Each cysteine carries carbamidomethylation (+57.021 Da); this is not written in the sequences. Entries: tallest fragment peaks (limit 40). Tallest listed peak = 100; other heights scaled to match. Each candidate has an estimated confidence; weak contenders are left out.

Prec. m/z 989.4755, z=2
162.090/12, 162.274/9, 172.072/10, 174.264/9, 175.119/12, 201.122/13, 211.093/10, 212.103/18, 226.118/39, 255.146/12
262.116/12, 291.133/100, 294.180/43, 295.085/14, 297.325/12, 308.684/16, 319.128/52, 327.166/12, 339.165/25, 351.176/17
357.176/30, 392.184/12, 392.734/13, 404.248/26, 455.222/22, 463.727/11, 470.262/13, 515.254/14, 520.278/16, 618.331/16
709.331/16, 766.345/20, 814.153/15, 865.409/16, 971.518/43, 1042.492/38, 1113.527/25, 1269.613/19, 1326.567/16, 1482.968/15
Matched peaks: 294.180: y2, 1042.492: y8, 1113.527: y9, 1269.613: y11, 319.128: b2, 515.254: b4, 709.331: b6, 766.345: b7, 865.409: b8, 392.184: y3-NH3, 291.133: a2, 226.118: PQ internal, 262.116: NF internal, 351.176: VGHG internal
Match: [+26.0157]-EYPVGHGVAPQNFFDFK
Reliability: uncertain
Alternatives: nothing close

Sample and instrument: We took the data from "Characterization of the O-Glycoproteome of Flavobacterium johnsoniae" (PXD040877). The sample comes from Flavobacterium johnsoniae UW101. Sample details: strain: UW101; material: soluble fraction; extract: SDS-PAGE gel bands, trypsin digest. Digestion enzyme: trypsin. Instrument = Orbitrap Fusion Lumos.